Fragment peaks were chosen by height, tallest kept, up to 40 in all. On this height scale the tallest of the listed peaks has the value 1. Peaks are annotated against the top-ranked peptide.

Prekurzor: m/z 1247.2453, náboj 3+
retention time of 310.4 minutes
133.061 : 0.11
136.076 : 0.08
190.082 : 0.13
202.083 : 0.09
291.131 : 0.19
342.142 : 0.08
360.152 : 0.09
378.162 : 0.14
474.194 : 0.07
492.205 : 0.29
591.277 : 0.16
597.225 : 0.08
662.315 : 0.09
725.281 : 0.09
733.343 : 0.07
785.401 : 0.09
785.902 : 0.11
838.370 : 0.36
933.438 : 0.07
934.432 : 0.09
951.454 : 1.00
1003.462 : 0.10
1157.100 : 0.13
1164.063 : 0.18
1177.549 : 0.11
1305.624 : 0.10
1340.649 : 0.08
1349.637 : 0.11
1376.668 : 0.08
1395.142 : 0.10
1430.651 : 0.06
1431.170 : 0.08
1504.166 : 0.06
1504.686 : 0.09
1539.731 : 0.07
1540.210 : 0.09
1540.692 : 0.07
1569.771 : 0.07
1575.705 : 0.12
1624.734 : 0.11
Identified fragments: y1 +N (133.06) | y2 +G (190.08) | y3 +T (291.13) | y4 +S (378.16) | y5 +N (492.21) | y6 +V (591.28) | y7 +A (662.32) | y8 +A (733.34) | y27^2 (1395.14) | b5 (597.23) | b6 +Q (725.28) | b7 +L (838.37) | b8 +I (951.45) | b10 +PE (1177.55) | b21^2 (1164.06) | b24^2 +PDA (1305.62) | b26^2 +SY (1430.65) | b27^2 +M(ox) (1504.17) | b28^2 +A (1539.73) | b30^2 +AV (1624.73) | y4-H2O (360.15) | y5-H2O (474.19) | b8-H2O (933.44) | b8-NH3 (934.43) | internal NS (202.08) | Imm-Y (136.08)
Proposed peptides:
  TDHNEQLIPEPEVSITSAHIDPDASYM(ox)AAVNSTGN [90%]
Calculated monoisotopic mass: 3738.6955 Da
Backbone bonds with an ion: 16 of 34
From protein: Target of rapamycin complex subunit LST8 (MLST8, Q9BVC4)
Residues: 159-193
Neutral mass: 3738.714 Da
Order not shown by the fragments: T1-E5, P9-E10, P11-D21, P22-A24, S25-Y26

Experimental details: The sample was obtained from Homo sapiens. Recorded for this sample: extract: multidrug inhibitor bead kinase enrichment; method: 2 m monolithic silica-C18 column, Q Exactive. Method used for fragmentation: HCD.